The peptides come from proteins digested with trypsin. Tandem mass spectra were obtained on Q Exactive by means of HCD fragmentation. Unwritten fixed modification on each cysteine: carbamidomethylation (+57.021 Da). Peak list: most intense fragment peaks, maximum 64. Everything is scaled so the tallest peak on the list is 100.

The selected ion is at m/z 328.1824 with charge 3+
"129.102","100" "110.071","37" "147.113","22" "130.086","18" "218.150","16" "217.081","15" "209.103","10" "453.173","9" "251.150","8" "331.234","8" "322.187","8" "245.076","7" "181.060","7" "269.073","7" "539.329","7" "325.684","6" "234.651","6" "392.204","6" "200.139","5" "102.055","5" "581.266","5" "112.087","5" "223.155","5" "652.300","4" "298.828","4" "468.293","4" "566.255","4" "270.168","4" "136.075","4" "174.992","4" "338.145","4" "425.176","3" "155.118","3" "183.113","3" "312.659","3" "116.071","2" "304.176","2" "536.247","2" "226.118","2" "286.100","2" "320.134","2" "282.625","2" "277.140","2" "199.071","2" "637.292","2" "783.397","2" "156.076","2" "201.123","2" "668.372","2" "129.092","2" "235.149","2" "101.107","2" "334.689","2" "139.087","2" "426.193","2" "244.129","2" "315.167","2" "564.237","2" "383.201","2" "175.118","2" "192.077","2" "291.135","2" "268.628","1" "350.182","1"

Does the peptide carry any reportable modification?
No modification to report.

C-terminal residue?
It is lysine (K).

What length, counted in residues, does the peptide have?
Number of residues: 9.

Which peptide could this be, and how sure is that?
KAGEEHLAK (almost certain, 99%)

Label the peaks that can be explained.
| m/z | ion |
|---|---|
| 147.113 | y1 +K |
| 218.150 | y2 +A |
| 331.234 | y3 +L |
| 468.293 | y4 +H |
| 234.651 | y4++ |
| 783.397 | y7 +GEE |
| 392.204 | y7++ |
| 200.139 | b2 +KA |
| 652.300 | b6 |
| 383.201 | b7++ +L |
| 129.102 | y1-H2O |
| 130.086 | y1-NH3 |
| 201.123 | y2-NH3 |
| 183.113 | b2-NH3 |
| 101.107 | a1 |
| 322.187 | int(HLA) |
| 453.173 | int(GEEH) |
| 102.055 | immonium E |
| 110.071 | immonium H |

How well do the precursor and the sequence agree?
m/z calculated: 328.1821. Resulting error: +1.0 ppm.